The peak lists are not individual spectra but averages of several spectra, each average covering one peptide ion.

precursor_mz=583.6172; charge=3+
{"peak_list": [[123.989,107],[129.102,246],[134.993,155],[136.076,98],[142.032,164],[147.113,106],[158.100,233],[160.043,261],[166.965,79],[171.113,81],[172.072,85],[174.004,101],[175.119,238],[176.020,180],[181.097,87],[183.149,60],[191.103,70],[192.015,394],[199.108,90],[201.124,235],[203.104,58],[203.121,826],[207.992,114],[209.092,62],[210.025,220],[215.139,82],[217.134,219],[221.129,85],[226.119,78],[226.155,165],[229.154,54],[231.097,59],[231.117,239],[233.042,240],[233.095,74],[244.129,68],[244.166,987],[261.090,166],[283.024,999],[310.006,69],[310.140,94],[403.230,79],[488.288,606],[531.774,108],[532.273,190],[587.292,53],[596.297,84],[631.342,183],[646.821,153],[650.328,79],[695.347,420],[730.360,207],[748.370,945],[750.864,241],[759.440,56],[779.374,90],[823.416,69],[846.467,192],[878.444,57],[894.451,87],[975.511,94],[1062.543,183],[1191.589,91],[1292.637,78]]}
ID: MVEPTESESKVELDR
Estimated probability: 0.99
Modified residues: none
Calculated monoisotopic mass: 1747.8298 Da
Protein: Glycine dehydrogenase (decarboxylating) (gcvP, P33195)
Location: 856-870
Order not fixed by the main ion series: M1-V2
Interpreted peaks:
175.119,y1
203.121,a2
231.117,b2
403.230,y3
531.774,y9++
532.273,y4
587.292,y10-H2O++
596.297,y10++
631.342,y5
646.821,y11++
695.347,y12++
730.360,b13++
750.864,y13-H2O++
759.440,y6
846.467,y7
975.511,y8
1062.543,y9
1191.589,y10
1292.637,y11

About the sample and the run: Sample organism: Escherichia coli. The fragments were produced by HCD.